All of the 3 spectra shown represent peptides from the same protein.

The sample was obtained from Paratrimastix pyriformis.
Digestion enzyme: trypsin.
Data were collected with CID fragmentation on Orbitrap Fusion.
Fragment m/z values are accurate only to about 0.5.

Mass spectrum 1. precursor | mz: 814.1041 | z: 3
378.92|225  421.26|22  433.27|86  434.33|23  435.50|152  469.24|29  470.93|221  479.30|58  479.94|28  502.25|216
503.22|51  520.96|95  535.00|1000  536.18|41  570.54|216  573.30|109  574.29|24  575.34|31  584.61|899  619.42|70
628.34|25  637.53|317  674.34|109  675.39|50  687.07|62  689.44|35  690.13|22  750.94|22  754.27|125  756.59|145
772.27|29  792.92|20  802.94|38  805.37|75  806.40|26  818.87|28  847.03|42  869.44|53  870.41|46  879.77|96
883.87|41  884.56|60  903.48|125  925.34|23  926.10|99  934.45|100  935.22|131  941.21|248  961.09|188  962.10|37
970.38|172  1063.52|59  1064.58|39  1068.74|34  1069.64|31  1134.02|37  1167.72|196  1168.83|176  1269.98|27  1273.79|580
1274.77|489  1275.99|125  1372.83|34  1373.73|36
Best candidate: (+229.16)-LFEHIAQVPLEEMTAPMVR
Est. probability: 99%
Assigned peaks: 502.25 (y4), 573.30 (y5), 674.34 (y6), 805.37 (y7), 934.45 (y8), 1063.52 (y9), 1273.79 (y11), 637.53 (y11++), 1372.83 (y12), 687.07 (y12++), 750.94 (y13++), 619.42 (b3), 378.92 (b4++), 869.44 (b5), 435.50 (b5++), 470.93 (b6++), 1068.74 (b7), 535.00 (b7++), 1167.72 (b8), 584.61 (b8++), 689.44 (b10++), 754.27 (b11++), 883.87 (b13++), 970.38 (b15++), 628.34 (y11-H2O++), 961.09 (b15-H2O++), 503.22 (y4 iso1), 574.29 (y5 iso1), 675.39 (y6 iso1), 806.40 (y7 iso1), 1064.58 (y9 iso1), 1168.83 (b8 iso1), 1274.77 (y11 iso1), 1373.73 (y12 iso1)

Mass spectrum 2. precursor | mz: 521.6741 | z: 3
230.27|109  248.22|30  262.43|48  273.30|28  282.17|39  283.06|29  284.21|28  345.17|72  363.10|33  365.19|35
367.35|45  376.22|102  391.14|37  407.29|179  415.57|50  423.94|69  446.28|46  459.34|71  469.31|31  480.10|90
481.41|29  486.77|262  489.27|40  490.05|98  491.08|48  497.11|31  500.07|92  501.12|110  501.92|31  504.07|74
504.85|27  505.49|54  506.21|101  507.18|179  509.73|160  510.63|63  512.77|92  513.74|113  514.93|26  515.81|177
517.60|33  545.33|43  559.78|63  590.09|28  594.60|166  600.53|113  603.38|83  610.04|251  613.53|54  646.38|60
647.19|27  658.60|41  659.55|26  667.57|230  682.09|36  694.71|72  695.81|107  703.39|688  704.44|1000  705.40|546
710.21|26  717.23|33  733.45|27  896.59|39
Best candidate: (+229.16)-DTVTAIK(+229.16)K(+229.16)
Est. probability: 99%
Assigned peaks: 376.22 (y1), 733.45 (y2), 459.34 (y4++), 509.73 (y5++), 610.04 (y7++), 345.17 (b1), 446.28 (b2), 545.33 (b3), 646.38 (b4), 594.60 (b7++), 515.81 (precursor-H2O+++), 647.19 (b4 iso1)

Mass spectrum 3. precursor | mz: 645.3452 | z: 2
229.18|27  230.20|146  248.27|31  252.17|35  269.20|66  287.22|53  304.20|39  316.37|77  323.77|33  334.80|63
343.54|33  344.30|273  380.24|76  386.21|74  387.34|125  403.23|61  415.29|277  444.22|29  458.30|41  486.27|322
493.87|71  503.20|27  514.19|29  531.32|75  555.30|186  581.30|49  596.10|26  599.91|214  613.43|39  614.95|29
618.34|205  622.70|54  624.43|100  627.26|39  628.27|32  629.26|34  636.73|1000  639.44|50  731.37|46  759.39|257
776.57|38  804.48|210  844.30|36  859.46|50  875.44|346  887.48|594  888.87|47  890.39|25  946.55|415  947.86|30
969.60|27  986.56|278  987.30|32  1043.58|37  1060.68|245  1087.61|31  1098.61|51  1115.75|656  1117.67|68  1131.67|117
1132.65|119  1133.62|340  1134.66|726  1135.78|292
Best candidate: (+229.16)-NAAC(+57.02)LQVER
Est. probability: 99%
Assigned peaks: 304.20 (y2), 403.23 (y3), 531.32 (y4), 804.48 (y6), 875.44 (y7), 946.55 (y8), 344.30 (b1), 415.29 (b2), 486.27 (b3), 759.39 (b5), 887.48 (b6), 986.56 (b7), 1115.75 (b8), 287.22 (y2-NH3), 386.21 (y3-NH3), 629.26 (b4-NH3), 969.60 (b7-NH3), 1098.61 (b8-NH3), 316.37 (a1), 387.34 (a2), 458.30 (a3), 618.34 (a4), 859.46 (a6), 1087.61 (a8), 636.73 (precursor-H2O++)

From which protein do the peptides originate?
Ubiquitin hydrolase (PAPYR_2143, A0ABQ8UTZ8).

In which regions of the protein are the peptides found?
NAACLQVER (270-278), LFEHIAQVPLEEMTAPMVR (417-435), DTVTAIKK (894-901).

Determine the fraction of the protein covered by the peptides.
36 of 1074 residues; coverage 3%.